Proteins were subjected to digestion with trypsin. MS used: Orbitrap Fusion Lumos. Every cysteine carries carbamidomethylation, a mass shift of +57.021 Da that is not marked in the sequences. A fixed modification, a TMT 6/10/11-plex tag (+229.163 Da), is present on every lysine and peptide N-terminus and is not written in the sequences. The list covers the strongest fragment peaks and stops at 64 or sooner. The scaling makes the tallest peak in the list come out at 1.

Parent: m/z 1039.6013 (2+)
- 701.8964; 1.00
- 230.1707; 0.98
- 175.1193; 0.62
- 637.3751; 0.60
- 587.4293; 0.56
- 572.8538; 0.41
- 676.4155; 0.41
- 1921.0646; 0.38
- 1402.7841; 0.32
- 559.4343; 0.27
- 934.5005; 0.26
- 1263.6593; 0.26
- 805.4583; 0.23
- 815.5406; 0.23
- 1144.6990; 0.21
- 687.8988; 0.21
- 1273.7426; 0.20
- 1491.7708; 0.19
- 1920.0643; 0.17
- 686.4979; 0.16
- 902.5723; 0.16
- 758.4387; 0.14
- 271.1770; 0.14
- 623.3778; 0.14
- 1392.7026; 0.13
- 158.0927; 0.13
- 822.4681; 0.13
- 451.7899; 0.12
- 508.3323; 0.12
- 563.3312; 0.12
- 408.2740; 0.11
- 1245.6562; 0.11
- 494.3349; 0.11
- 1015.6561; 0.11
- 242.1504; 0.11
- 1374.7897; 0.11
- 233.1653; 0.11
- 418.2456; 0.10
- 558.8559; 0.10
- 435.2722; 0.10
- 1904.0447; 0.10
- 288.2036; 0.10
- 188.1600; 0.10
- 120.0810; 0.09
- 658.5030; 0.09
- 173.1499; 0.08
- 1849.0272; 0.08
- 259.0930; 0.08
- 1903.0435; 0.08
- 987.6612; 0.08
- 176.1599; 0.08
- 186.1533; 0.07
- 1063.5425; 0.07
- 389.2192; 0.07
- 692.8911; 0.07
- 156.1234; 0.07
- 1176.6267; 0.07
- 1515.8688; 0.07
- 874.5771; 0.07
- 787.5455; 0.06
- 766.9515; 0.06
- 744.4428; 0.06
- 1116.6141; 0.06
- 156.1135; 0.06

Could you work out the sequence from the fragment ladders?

With a charge of 2+, the precursor at m/z 1039.6013 amounts to 2077.188 Da as a neutral molecule.

y series, reading in from the C-terminus, initial value water plus a proton (19.018):
y1 175.1193: +156.1015 = R
y2 288.2036: +113.0843 = L/I
y3 435.2722: +147.0686 = F
y4 563.3312: +128.0590 = Q
y5 676.4155: +113.0843 = L/I
y6 805.4583: +129.0428 = E
y7 934.5005: +129.0422 = E
y8 1063.5425: +129.0420 = E
y9 1176.6267: +113.0842 = L/I
y10 1263.6593: +87.0326 = S
y11 1392.7026: +129.0433 = E
y12 1491.7708: +99.0682 = V
From the final y ion to the whole peptide (MH+): 586.42 = K(+229.16) with the terminal +229.16

Stepping through the b ions from the N-terminus, beginning from a proton (1.007):
b1 587.4293: +586.4220 = K(+229.16) with the terminal +229.16
b2 686.4979: +99.0686 = V
b3 815.5406: +129.0427 = E
b4 902.5723: +87.0317 = S
b5 1015.6561: +113.0838 = L/I
b6 1144.6990: +129.0429 = E
b7 1273.7426: +129.0436 = E
b8 1402.7841: +129.0415 = E
b9 1515.8688: +113.0847 = L/I

The matching peptide is KVESLEEEIQFLR; 2077.183 Da is its calculated mass. The ladders do not distinguish L from I.

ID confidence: 99%
Annotation: 120.0810 (immonium F), 158.0927 (y1-17), 175.1193 (y1), 230.1707 (whole tag), 242.1504 (internal IQ), 259.0930 (internal EE), 271.1770 (y2-17), 288.2036 (y2), 389.2192 (internal IQF), 418.2456 (y3-17), 435.2722 (y3), 559.4343 (a1), 563.3312 (y4), 572.8538 (b6(2+)), 587.4293 (b1), 637.3751 (b7(2+)), 658.5030 (a2), 676.4155 (y5), 686.4979 (b2), 692.8911 (b8-18(2+)), 701.8964 (b8(2+)), 758.4387 (b9(2+)), 787.5455 (a3), 805.4583 (y6), 815.5406 (b3), 822.4681 (b10(2+)), 874.5771 (a4), 902.5723 (b4), 934.5005 (y7), 987.6612 (a5), 1015.6561 (b5), 1063.5425 (y8), 1144.6990 (b6), 1176.6267 (y9), 1245.6562 (y10-18), 1263.6593 (y10), 1273.7426 (b7), 1374.7897 (a8), 1392.7026 (y11), 1402.7841 (b8), 1491.7708 (y12), 1515.8688 (b9)